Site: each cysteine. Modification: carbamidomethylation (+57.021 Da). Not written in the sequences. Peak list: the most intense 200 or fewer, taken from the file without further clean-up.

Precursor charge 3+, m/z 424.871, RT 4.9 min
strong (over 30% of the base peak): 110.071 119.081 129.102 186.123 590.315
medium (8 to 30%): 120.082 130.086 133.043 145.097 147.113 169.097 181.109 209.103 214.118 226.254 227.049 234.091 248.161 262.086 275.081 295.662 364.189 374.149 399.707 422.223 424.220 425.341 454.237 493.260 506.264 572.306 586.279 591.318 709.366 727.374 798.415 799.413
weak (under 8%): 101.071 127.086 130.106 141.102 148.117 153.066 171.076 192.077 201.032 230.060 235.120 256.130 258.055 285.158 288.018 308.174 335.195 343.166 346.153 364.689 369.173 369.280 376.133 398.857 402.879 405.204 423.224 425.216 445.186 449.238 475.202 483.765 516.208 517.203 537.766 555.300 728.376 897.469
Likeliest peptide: TCNVAHPASSTK
How sure: high
Also possible: none close
Intensity explained: 74%
Bond coverage: 11 of 11
Peptide ends: one end was not made by the enzyme
Residues the ladder does not order: none
Identified fragments: 110.071 (H immonium); 129.102 (y1-H2O); 130.086 (y1-NH3); 130.106 (y1-H2O M+1); 133.043 (C(cam) immonium); 141.102 (int PA-CO); 147.113 (y1); 148.117 (y1 M+1); 169.097 (int PA); 181.109 (int AH-CO); 186.123 (int NV-CO); 209.103 (int AH); 214.118 (int NV); 234.091 (a2); 235.120 (int HP); 248.161 (y2); 256.130 (int PAS); 262.086 (b2); 275.081 (int CN); 285.158 (int NVA); 295.662 (y6++); 308.174 (int VAH); 335.195 (y3); 364.189 (y7++); 364.689 (y7++ M+1); 374.149 (int CNV); 376.133 (b3); 399.707 (y8++); 405.204 (y4-NH3); 422.223 (y4); 423.224 (y4 M+1); 445.186 (int CNVA); 449.238 (y9++); 475.202 (b4); 493.260 (y5); 506.264 (y10++); 572.306 (y6-H2O); 586.279 (y11++); 590.315 (y6); 591.318 (y6 M+1); 709.366 (y7-H2O); 727.374 (y7); 728.376 (y7 M+1); 798.415 (y8); 799.413 (y8 M+1); 897.469 (y9)

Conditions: Proteolysis was carried out with trypsin. Source instrument: Orbitrap Exploris 480.